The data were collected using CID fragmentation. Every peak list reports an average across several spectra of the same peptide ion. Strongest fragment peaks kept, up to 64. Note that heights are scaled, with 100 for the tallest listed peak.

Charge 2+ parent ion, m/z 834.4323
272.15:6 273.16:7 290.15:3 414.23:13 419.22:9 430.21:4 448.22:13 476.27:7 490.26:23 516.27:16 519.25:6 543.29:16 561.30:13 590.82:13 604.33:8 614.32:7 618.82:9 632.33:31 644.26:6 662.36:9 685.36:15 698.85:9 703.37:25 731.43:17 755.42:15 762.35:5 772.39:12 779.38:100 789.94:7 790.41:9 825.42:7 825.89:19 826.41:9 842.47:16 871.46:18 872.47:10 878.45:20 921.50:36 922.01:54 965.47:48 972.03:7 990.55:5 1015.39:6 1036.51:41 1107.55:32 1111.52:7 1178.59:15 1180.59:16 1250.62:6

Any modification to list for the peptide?
Yes. Modification(s): carbamidomethylation on C14.

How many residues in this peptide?
16 amino acid residues.

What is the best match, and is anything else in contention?
* SAIFAAAASVPSFC[Carbamidomethyl]LR - firm, 99%

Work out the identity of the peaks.
779.38 [y6] | 878.45 [y7] | 965.47 [y8] | 1036.51 [y9] | 1107.55 [y10] | 1178.59 [y11] | 698.85 [y13 2+] | 272.15 [b3] | 419.22 [b4] | 490.26 [b5] | 561.30 [b6] | 632.33 [b7] | 703.37 [b8] | 790.41 [b9] | 762.35 [y6-NH3] | 543.29 [b6-H2O] | 614.32 [b7-H2O] | 685.36 [b8-H2O] | 772.39 [b9-H2O] | 871.46 [b10-H2O] | 604.33 [a7] | 825.42 [precursor-H2O 2+] | 290.15 [internal FAA] | 872.47 [b10-H2O 13C]

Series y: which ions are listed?
y6, y7, y8, y9, y10, y11 and y13.